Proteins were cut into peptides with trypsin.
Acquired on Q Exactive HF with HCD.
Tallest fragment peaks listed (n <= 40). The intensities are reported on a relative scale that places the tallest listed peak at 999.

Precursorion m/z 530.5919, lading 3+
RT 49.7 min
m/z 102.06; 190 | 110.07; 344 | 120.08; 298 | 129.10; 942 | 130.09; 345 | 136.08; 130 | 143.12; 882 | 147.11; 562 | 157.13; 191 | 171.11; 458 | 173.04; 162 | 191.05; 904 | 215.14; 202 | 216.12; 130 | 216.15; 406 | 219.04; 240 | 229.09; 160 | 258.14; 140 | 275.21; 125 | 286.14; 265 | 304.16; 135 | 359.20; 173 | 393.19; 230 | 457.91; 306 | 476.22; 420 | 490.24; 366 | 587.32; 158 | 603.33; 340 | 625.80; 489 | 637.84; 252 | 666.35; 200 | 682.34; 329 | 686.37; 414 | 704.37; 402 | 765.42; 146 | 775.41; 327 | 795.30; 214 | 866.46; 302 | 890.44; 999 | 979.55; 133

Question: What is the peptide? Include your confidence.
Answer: {"DCPTGHLTVDEFKK": "99%"}

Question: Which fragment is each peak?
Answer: {"129.10": "y1-H2O", "191.05": "a2", "147.11": "y1", "686.37": "y12^2", "130.09": "y1-NH3", "110.07": "H immonium", "457.91": "y12^3", "866.46": "y7", "120.08": "F immonium", "637.84": "y11^2", "219.04": "b2", "393.19": "int PTGH", "666.35": "y5", "102.06": "E immonium", "587.32": "y10^2", "765.42": "y6", "979.55": "y8", "275.21": "y2"}
Probable second peptide in the scan: AVDATLMSPR (2+, m/z 530.78): b2 171.11, b3 286.14, y3 359.20, y4 490.24, y5 603.33, y6 704.37, y8 890.44